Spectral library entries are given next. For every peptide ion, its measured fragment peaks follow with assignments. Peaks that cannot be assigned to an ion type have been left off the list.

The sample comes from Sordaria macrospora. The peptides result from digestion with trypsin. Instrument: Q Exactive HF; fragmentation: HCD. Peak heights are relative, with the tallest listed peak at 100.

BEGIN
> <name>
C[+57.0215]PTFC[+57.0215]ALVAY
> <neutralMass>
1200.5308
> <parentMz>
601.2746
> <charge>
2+
|m/z|int (%)|ion|
|---|---|---|
|86.097|74|imm L/I|
|120.081|21|imm F|
|133.044|4|a1|
|136.076|60|imm Y|
|143.118|6|int(VA-CO)|
|171.113|12|int(VA)|
|182.082|100|y1|
|232.075|5|int(C[+57.0215]A)|
|253.118|43|y2|
|341.128|3|b3-H2O|
|345.159|4|int(C[+57.0215]AL)|
|359.140|15|b3|
|478.213|4|a4|
|488.193|5|b4-H2O|
|506.206|14|b4|
|577.247|3|int(PTFC[+57.0215]A)|
|666.234|13|b5|
|690.331|7|int(PTFC[+57.0215]AL)|
|709.276|5|a6|
|719.266|3|b6-H2O|
|737.276|45|b6|
|822.364|15|a7|
|832.346|6|b7-H2O|
|850.363|27|b7|
END
P(correct): 0.99